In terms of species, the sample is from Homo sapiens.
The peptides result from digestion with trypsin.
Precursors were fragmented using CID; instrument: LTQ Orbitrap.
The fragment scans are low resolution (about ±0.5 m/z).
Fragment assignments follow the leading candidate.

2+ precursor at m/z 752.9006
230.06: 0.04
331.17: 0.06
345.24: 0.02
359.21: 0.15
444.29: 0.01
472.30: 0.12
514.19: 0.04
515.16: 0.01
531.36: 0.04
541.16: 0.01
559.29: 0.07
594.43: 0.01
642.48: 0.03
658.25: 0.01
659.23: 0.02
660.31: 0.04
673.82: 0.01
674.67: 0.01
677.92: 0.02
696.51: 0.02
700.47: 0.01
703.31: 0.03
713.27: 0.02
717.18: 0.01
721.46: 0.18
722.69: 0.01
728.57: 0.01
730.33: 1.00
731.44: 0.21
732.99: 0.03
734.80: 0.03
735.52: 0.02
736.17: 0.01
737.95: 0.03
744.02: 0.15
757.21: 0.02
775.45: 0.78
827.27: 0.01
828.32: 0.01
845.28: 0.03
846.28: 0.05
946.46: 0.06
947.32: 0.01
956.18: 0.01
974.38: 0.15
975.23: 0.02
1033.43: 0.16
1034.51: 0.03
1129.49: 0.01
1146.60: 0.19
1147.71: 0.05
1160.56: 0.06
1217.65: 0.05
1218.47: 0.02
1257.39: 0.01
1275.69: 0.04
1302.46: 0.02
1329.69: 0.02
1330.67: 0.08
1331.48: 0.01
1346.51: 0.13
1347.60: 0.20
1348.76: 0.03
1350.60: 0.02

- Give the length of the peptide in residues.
  Peptide length = 11 residues.

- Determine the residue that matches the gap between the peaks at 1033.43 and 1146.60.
  A gap of 113.17 fits leucine or isoleucine (L/I), residue mass 113.08.

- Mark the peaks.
  331.17: a1, 359.21: b1, 472.30: b2, 514.19: y4-NH3, 515.16: y4-NH3 M+1, 559.29: b3, 659.23: y5, 660.31: b4, 730.33: y6, 731.44: y6 M+1, 744.02: p-H2O++, 775.45: b5, 845.28: y7, 846.28: b6, 974.38: b7, 975.23: b7 M+1, 1033.43: y9, 1034.51: y9 M+1, 1146.60: y10, 1147.71: y10 M+1, 1160.56: b8, 1217.65: b9, 1218.47: b9 M+1, 1330.67: b10, 1331.48: b10 M+1

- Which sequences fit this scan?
  (tmt)-ELSTDAQWGIR, probability 0.99

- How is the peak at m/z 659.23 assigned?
  The identity of the m/z 659.23 peak is y5: the last 5 residues (QWGIR), charge 1+.

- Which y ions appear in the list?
  y5, y6, y7, y9 and y10.

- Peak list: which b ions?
  b1, b2, b3, b4, b5, b6, b7, b8, b9 and b10.